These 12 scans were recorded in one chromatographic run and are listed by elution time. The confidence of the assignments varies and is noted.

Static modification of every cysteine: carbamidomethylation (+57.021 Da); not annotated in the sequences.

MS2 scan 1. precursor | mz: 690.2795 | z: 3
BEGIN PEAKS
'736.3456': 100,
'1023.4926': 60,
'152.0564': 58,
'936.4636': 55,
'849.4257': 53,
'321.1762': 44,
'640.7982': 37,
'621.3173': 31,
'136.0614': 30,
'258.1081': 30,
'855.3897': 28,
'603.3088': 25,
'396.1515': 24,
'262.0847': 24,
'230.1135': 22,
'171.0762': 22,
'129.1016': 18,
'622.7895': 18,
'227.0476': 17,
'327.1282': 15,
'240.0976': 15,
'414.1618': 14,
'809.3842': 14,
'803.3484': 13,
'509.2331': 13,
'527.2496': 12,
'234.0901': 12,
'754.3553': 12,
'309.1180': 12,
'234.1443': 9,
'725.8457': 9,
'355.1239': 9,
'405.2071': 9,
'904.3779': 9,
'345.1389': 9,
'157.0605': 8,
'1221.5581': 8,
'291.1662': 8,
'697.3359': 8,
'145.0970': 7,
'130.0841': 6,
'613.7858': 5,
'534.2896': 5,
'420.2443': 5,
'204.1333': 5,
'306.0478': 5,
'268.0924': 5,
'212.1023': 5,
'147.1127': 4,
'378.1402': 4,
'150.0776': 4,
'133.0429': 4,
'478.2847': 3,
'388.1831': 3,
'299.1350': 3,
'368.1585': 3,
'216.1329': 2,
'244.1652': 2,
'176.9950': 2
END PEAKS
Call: TCSDGGPSSELAHS[Phospho]PTNSGK
Match confidence: 0.98
Formula: C78H126N25O37PS
Assigned peaks: y1-H2O at 129.1016 | y1-NH3 at 130.0841 | imm C(cam) at 133.0429 | y1 at 147.1127 | y2 at 204.1333 | a2 at 234.0901 | b2 at 262.0847 | y3 at 291.1662 | y4-NH3 at 388.1831 | y4 at 405.2071 | y6 at 603.3088 | y14-H3PO4(2+) at 697.3359 | y15-H3PO4(2+) at 725.8457 | y16-H3PO4(2+) at 754.3553 | y16(2+) at 803.3484 | y8-H3PO4 at 809.3842 | y18-H3PO4(2+) at 855.3897 | y18(2+) at 904.3779

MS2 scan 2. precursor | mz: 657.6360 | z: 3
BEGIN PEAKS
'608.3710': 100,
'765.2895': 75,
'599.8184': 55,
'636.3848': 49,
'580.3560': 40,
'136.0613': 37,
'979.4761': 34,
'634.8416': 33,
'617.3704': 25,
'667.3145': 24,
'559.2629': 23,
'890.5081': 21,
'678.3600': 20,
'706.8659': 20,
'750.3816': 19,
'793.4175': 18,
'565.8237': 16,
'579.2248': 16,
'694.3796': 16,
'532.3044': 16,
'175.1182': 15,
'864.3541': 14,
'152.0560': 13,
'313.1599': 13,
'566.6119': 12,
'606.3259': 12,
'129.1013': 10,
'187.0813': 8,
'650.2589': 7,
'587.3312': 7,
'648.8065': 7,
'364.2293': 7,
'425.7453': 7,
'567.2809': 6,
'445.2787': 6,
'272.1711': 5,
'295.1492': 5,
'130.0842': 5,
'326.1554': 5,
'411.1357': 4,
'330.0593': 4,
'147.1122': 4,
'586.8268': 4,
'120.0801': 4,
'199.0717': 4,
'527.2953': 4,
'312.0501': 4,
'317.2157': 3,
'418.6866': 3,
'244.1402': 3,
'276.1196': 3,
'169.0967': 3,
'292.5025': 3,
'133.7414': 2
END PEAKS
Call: RSS[Phospho]PAADVQGENFSGAAVK
Match confidence: 0.95
Alternative assignments: RS[Phospho]SPAADVQGENFSGAAVK (prob. 0.05)
Same sequence; the site is what is uncertain.
Formula: C79H128N25O32P
Assigned peaks for the leading candidate: imm F at 120.0801 | y1-H2O at 129.1013 | y1-NH3 at 130.0842 | y1 at 147.1122 | b2 at 244.1402 | b3-H3PO4 at 313.1599 | y3 at 317.2157 | b3 at 411.1357 | y5 at 445.2787 | y6 at 532.3044 | b5 at 579.2248 | b6 at 650.2589 | b7-H3PO4 at 667.3145 | b7 at 765.2895 | y8 at 793.4175 | b8 at 864.3541 | y10 at 979.4761

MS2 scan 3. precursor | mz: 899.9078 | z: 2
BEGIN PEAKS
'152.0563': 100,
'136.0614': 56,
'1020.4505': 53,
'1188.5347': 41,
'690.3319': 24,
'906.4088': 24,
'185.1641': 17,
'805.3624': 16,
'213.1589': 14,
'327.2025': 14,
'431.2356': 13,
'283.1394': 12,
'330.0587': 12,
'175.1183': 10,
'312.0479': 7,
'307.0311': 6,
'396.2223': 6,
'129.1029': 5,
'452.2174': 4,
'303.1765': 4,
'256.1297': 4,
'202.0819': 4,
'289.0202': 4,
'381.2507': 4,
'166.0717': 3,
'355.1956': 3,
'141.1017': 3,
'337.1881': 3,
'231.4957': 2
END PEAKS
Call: LVNSVS[Phospho]VNTDCVQQR
Match confidence: 0.98
Formula: C69H120N23O29PS
Assigned peaks: y1 at 175.1183 | a2 at 185.1641 | int(NS) at 202.0819 | b2 at 213.1589 | y2 at 303.1765 | b3 at 327.2025 | b4-H2O at 396.2223 | y3 at 431.2356 | y5 at 690.3319 | y6 at 805.3624 | y7 at 906.4088 | y8 at 1020.4505 | y10-H3PO4 at 1188.5347

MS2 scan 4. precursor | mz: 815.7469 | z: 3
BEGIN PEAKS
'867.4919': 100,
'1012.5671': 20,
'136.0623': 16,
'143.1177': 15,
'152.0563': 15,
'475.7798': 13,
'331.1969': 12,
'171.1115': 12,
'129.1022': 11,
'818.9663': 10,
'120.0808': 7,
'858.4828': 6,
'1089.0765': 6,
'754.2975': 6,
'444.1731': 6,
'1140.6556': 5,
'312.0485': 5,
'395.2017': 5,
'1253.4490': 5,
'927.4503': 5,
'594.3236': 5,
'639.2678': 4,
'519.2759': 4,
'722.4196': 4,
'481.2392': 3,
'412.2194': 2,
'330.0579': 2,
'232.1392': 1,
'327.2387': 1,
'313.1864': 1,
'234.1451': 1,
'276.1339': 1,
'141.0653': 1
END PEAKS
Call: GIAS[Phospho]TSDPPTANIKPTPVVSTPSK
Match confidence: 0.50
Alternative assignments: GIAST[Phospho]SDPPTANIKPTPVVSTPSK (prob. 0.20); GIASTS[Phospho]DPPTANIKPTPVVSTPSK (prob. 0.15)
Same sequence; the site is what is uncertain.
Assigned peaks for the leading candidate: y1-H2O at 129.1022 | a2 at 143.1177 | b2 at 171.1115 | y2 at 234.1451 | y3-H2O at 313.1864 | y3 at 331.1969 | b5-H3PO4 at 412.2194 | int(PPTAN) at 481.2392 | y5 at 519.2759 | int(PPTANI) at 594.3236 | y16(2+) at 818.9663 | y17-H2O(2+) at 858.4828 | y17(2+) at 867.4919 | y10 at 1012.5671 | y22-H3PO4(2+) at 1089.0765 | y11 at 1140.6556

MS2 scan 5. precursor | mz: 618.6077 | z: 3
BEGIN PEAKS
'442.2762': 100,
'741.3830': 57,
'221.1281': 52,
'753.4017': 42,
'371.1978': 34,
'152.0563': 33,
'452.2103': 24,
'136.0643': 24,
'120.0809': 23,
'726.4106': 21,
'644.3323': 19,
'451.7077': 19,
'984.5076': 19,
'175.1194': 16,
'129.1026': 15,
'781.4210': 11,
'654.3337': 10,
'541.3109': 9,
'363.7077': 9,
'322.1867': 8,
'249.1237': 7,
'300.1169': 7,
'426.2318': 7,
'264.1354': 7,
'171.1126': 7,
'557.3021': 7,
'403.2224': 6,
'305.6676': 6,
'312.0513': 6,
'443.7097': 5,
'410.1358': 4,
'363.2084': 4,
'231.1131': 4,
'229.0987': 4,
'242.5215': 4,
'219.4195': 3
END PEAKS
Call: TFS[Phospho]DTTHGSVPSDPLGR
Match confidence: 0.40
Alternative assignments: TFSDT[Phospho]THGSVPSDPLGR (prob. 0.20); TFSDTT[Phospho]HGSVPSDPLGR (prob. 0.15); T[Phospho]FSDTTHGSVPSDPLGR (prob. 0.10)
Same sequence; the site is what is uncertain.
Assigned peaks for the leading candidate: imm F at 120.0809 | int(LG) at 171.1126 | y1 at 175.1194 | a2 at 221.1281 | b2-H2O at 231.1131 | b2 at 249.1237 | int(PSD) at 300.1169 | y7(2+) at 371.1978 | y4 at 442.2762 | y5 at 557.3021 | y6 at 644.3323 | y7 at 741.3830 | y10 at 984.5076

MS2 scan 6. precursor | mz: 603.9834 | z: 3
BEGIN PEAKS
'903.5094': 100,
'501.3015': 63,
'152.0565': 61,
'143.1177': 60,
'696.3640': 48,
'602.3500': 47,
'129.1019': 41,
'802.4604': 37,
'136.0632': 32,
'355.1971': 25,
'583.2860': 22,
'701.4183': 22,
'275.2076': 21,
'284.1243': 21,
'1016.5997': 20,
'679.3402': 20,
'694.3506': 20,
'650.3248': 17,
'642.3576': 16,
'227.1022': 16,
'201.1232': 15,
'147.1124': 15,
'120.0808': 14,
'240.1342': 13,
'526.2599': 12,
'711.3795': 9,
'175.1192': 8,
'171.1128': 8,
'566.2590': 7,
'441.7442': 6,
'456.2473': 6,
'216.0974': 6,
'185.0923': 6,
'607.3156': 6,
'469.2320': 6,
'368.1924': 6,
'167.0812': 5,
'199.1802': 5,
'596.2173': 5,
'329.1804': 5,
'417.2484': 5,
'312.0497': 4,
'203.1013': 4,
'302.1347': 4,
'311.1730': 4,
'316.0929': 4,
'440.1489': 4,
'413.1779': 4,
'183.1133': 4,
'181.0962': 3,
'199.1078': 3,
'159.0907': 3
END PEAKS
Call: GIS[Phospho]QTNLITTVTPEKK
Match confidence: 0.90
Alternative assignments: GISQT[Phospho]NLITTVTPEKK (prob. 0.10)
Same sequence; the site is what is uncertain.
Formula: C75H133N20O29P
Assigned peaks for the leading candidate: y1-H2O at 129.1019 | a2 at 143.1177 | y1 at 147.1124 | b2 at 171.1128 | int(TP-H2O) at 181.0962 | int(TV-H2O) at 183.1133 | int(TT-H2O) at 185.0923 | int(TP) at 199.1078 | int(TV) at 201.1232 | int(TT) at 203.1013 | int(TN) at 216.0974 | int(PE) at 227.1022 | b3-H3PO4 at 240.1342 | y2 at 275.2076 | int(TNL-H2O) at 311.1730 | int(TNL) at 329.1804 | int(PEK) at 355.1971 | b4-H3PO4 at 368.1924 | int(TPEK) at 456.2473 | y4 at 501.3015 | b6-H3PO4 at 583.2860 | y5 at 602.3500 | b7-H3PO4 at 696.3640 | y6 at 701.4183 | y7 at 802.4604 | y8 at 903.5094 | y9 at 1016.5997

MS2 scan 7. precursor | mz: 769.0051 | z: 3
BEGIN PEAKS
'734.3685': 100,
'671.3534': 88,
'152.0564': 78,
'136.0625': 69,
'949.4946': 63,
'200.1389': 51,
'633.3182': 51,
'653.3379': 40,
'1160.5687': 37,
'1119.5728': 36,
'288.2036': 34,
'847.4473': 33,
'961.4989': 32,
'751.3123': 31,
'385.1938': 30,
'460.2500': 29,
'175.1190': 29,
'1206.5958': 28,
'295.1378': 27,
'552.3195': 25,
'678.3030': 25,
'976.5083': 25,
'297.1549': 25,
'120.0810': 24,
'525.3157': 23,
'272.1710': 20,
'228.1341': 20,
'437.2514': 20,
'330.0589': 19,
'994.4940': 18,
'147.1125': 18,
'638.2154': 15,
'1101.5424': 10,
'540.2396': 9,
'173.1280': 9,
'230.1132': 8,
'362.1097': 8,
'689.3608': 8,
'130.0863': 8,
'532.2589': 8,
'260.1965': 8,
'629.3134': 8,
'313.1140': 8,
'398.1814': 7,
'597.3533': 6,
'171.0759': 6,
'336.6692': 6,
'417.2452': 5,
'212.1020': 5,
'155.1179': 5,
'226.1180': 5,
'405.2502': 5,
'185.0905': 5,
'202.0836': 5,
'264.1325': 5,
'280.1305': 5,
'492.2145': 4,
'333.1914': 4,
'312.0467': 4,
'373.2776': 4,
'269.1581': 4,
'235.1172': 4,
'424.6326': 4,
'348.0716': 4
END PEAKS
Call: NIS[Phospho]QDMTQTSGTNLTSEELR
Match confidence: 0.95
Formula: C88H150N27O41PS
Assigned peaks: y1 at 175.1190 | a2 at 200.1389 | b2 at 228.1341 | y2 at 288.2036 | b3-H3PO4 at 297.1549 | y3 at 417.2452 | b5-H3PO4 at 540.2396 | y5 at 633.3182 | b5 at 638.2154 | y6 at 734.3685 | y7 at 847.4473 | y8 at 961.4989 | y10-H2O at 1101.5424 | y10 at 1119.5728 | y11 at 1206.5958

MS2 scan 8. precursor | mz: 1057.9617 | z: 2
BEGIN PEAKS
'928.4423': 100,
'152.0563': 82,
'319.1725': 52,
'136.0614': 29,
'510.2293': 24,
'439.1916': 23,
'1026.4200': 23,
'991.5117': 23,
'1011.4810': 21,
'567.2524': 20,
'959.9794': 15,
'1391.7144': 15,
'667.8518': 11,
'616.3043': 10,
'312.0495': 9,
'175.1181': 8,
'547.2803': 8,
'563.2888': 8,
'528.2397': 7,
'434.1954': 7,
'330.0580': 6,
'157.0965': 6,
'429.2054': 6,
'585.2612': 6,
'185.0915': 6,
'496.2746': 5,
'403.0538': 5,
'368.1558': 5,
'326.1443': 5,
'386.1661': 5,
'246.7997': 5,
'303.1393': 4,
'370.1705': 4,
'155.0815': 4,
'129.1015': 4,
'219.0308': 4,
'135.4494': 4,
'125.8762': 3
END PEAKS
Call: SPSGGAAGPLLT[Phospho]PSQS[Phospho]LDGSR
Match confidence: 0.85
Alternative assignments: SPSGGAAGPLLT[Phospho]PS[Phospho]QSLDGSR (prob. 0.15)
Same sequence; the site is what is uncertain.
Formula: C81H137N25O37P2
Assigned peaks for the leading candidate: int(GP) at 155.0815 | a2 at 157.0965 | y1 at 175.1181 | b2 at 185.0915 | y3 at 319.1725 | b5-H2O at 368.1558 | int(PSGGA) at 370.1705 | b5 at 386.1661 | y4 at 434.1954 | b6-H2O at 439.1916 | b7-H2O at 510.2293 | b7 at 528.2397 | y5 at 547.2803 | b8-H2O at 567.2524 | b8 at 585.2612 | y6-H3PO4 at 616.3043 | y9-H3PO4 at 928.4423 | b12-H3PO4 at 991.5117 | y9 at 1026.4200

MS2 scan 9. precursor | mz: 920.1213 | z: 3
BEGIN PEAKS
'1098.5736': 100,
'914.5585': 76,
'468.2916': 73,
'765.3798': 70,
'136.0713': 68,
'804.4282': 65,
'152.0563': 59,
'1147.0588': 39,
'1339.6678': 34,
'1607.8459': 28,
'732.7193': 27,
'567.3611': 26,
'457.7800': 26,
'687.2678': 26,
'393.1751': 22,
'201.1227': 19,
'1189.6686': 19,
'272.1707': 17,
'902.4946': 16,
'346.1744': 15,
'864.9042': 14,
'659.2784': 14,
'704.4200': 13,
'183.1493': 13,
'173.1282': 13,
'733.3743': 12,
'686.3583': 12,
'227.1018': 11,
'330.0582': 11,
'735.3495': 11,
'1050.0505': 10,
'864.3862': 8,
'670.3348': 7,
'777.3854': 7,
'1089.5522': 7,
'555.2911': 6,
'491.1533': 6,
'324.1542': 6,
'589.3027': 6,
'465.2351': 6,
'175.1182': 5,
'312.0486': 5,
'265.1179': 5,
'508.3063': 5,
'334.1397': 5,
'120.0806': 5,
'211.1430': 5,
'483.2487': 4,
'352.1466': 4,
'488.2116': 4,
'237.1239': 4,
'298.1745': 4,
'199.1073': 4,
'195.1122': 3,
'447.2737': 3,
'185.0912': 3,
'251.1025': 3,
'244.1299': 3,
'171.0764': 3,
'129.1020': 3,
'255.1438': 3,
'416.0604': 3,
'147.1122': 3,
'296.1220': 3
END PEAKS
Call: ISYTPPES[Phospho]PVPSYASSTPLHVPVPR
Match confidence: 0.99
Formula: C123H189N30O40P
Assigned peaks: a2 at 173.1282 | y1 at 175.1182 | int(PL-CO) at 183.1493 | int(PS) at 185.0912 | int(PP) at 195.1122 | int(TP) at 199.1073 | b2 at 201.1227 | int(PL) at 211.1430 | int(PE) at 227.1018 | int(YT-CO) at 237.1239 | int(SY) at 251.1025 | y2-NH3 at 255.1438 | int(YT) at 265.1179 | y2 at 272.1707 | int(PPE) at 324.1542 | b3-H2O at 346.1744 | int(PLHV) at 447.2737 | y8(2+) at 457.7800 | b4 at 465.2351 | y4 at 468.2916 | int(PPES[Phospho]) at 491.1533 | y9(2+) at 508.3063 | y5 at 567.3611 | y6 at 704.4200 | y15(2+) at 804.4282 | y17(2+) at 902.4946 | y8 at 914.5585 | y20-H3PO4(2+) at 1050.0505 | y21-H3PO4(2+) at 1098.5736 | y11 at 1189.6686 | y15 at 1607.8459

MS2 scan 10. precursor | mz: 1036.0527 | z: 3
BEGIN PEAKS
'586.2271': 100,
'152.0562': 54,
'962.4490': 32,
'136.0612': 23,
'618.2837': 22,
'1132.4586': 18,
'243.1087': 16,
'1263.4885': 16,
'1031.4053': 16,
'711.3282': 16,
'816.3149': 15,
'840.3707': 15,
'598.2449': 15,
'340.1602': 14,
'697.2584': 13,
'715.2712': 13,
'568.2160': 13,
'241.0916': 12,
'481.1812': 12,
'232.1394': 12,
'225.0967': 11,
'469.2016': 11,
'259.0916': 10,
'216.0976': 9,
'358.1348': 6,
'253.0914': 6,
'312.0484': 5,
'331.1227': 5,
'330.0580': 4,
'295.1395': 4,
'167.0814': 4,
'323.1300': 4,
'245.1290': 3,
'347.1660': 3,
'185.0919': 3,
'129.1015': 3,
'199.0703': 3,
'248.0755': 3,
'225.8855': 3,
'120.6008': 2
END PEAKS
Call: GNS[Phospho]VEELEEMDSQDAEMTNTTEPMDHS
Match confidence: 0.98
Formula: C118H185N32O58PS3
Assigned peaks: int(SQ) at 216.0976 | y2-H2O at 225.0967 | b3-H3PO4 at 241.0916 | y2 at 243.1087 | int(DH) at 253.0914 | int(EE) at 259.0916 | int(DSQ) at 331.1227 | b4-H3PO4 at 340.1602 | y3 at 358.1348 | b5-H3PO4 at 469.2016 | int(PMDH) at 481.1812 | y5-H2O at 568.2160 | y5 at 586.2271 | b6-H3PO4 at 598.2449 | y6-H2O at 697.2584 | b7-H3PO4 at 711.3282 | y6 at 715.2712 | y7 at 816.3149 | b8-H3PO4 at 840.3707 | y9 at 1031.4053 | y10 at 1132.4586 | y11 at 1263.4885

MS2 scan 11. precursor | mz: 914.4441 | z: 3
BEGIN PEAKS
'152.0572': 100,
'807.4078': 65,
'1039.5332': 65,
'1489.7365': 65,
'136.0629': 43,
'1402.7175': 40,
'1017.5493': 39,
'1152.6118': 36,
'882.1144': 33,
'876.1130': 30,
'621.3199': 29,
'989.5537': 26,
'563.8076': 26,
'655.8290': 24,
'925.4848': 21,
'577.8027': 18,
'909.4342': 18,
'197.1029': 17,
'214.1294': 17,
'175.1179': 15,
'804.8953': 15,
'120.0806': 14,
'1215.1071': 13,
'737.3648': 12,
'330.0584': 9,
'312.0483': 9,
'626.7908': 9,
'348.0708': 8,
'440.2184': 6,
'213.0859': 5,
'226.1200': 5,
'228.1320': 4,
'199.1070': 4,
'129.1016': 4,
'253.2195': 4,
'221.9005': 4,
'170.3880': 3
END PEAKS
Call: GRPEQLGS[Phospho]PLHSSYLNSFFQLQR
Match confidence: 0.90
Formula: C119H182N35O38P
Assigned peaks: imm F at 120.0806 | y1 at 175.1179 | b2-NH3 at 197.1029 | b2 at 214.1294 | int(LN) at 228.1320 | b4 at 440.2184 | b11-H3PO4(2+) at 577.8027 | b12-H3PO4(2+) at 621.3199 | b11(2+) at 626.7908 | y13-H2O(2+) at 804.8953 | b8-H3PO4 at 807.4078 | y7 at 925.4848 | b10-H3PO4 at 1017.5493 | y8 at 1039.5332 | y9 at 1152.6118 | y11 at 1402.7175 | y12 at 1489.7365

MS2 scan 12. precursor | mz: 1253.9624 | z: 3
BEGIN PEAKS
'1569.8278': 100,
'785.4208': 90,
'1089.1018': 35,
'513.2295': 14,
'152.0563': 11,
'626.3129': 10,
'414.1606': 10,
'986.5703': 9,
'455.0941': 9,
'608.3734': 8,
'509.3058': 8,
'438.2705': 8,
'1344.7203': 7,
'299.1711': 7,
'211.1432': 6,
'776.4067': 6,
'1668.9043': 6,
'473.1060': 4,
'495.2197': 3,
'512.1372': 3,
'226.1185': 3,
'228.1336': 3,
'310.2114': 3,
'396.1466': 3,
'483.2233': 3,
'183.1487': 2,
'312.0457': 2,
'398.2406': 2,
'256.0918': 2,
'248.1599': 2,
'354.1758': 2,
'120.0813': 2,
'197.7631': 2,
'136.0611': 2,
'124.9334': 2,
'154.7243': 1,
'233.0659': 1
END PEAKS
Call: S[Phospho]ASGEVLGSWGGSGGTIPIVQAVPQGAETPRPLFQTK
Match confidence: 0.50
Alternative assignments: SAS[Phospho]GEVLGSWGGSGGTIPIVQAVPQGAETPRPLFQTK (prob. 0.35)
Same sequence; the site is what is uncertain.
Assigned peaks for the leading candidate: imm F at 120.0813 | int(IP-CO) at 183.1487 | int(IP) at 211.1432 | int(PQ) at 226.1185 | int(VQ) at 228.1336 | y2 at 248.1599 | int(VQA) at 299.1711 | int(PIV) at 310.2114 | int(PQGA) at 354.1758 | int(VQAV) at 398.2406 | b5-H3PO4 at 414.1606 | int(PIVQ) at 438.2705 | int(PIVQA) at 509.3058 | b5 at 512.1372 | b6-H3PO4 at 513.2295 | int(PIVQAV) at 608.3734 | b7-H3PO4 at 626.3129 | y14-H2O(2+) at 776.4067 | y14(2+) at 785.4208 | y8 at 986.5703 | y20(2+) at 1089.1018 | y12 at 1344.7203 | y14 at 1569.8278 | y15 at 1668.9043

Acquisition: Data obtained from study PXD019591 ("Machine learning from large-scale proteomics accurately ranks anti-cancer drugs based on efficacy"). Sample origin: Homo sapiens. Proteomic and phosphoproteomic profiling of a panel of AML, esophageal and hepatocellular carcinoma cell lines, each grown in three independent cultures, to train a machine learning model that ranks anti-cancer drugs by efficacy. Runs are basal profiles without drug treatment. Experimental condition: material: cancer cell line. Digestion of the proteins employed trypsin. Acquired on Q Exactive Plus.